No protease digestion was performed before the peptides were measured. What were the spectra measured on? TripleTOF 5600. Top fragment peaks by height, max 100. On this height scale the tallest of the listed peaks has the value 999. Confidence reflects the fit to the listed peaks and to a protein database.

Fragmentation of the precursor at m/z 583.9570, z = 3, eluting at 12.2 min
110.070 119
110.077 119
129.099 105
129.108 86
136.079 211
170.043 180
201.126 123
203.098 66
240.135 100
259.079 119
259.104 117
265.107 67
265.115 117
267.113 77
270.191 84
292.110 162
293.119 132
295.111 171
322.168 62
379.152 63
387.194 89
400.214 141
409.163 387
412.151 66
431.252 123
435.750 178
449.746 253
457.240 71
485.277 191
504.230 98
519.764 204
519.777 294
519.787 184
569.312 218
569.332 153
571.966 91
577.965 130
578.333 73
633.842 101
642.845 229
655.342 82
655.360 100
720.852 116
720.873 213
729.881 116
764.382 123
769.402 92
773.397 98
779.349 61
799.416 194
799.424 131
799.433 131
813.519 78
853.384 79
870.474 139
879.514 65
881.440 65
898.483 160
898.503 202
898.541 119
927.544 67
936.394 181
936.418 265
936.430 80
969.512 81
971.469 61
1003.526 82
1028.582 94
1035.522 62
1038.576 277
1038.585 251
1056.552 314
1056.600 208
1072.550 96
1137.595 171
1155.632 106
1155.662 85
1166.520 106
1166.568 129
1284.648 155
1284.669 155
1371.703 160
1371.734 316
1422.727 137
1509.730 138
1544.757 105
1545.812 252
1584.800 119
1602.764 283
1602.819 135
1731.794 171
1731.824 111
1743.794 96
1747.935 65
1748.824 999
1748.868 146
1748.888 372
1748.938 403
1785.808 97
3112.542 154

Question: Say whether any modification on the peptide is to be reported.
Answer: No, there is none to report.

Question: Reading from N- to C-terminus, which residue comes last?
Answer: Glutamate, E.

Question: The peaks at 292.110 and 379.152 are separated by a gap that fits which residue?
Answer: Taking the difference yields 87.042, in agreement with serine (S), residue mass 87.032.

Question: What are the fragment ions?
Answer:
| m/z | ion |
|---|---|
| 292.11 | y3 +SGE |
| 379.15 | y4 +S |
| 270.19 | b2 +LR |
| 655.36 | b5 +HTF |
| 799.42 | b7 +SG |
| 400.21 | b7 2+ |
| 898.48 | b8 +V |
| 449.75 | b8 2+ |
| 969.51 | b9 +A |
| 485.28 | b9 2+ |
| 1056.55 | b10 +S |
| 1155.63 | b11 +V |
| 578.33 | b11 2+ |
| 1284.67 | b12 +E |
| 642.85 | b12 2+ |
| 1371.70 | b13 +S |
| 729.88 | b14 2+ +S |
| 1545.81 | b15 +S |
| 773.40 | b15 2+ |
| 1602.76 | b16 +G |
| 881.44 | b8-NH3 |
| 1038.58 | b10-H2O |
| 519.78 | b10-H2O 2+ |
| 1137.60 | b11-H2O |
| 569.31 | b11-H2O 2+ |
| 633.84 | b12-H2O 2+ |
| 720.87 | b14-H2O 2+ |
| 764.38 | b15-H2O 2+ |
| 1584.80 | b16-H2O |
| 577.97 | precursor-H2O 3+ |
| 387.19 | int. ASVE |
| 110.07 | immonium H |

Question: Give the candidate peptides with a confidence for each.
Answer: LRHTFSGVASVESSSGE [99%]

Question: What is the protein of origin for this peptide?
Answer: Alpha-2-HS-glycoprotein (AHSG, P12763, Bos taurus), residues 311 to 327.

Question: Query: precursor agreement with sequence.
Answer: The computed m/z is 583.9516; the error is therefore +9.3 ppm.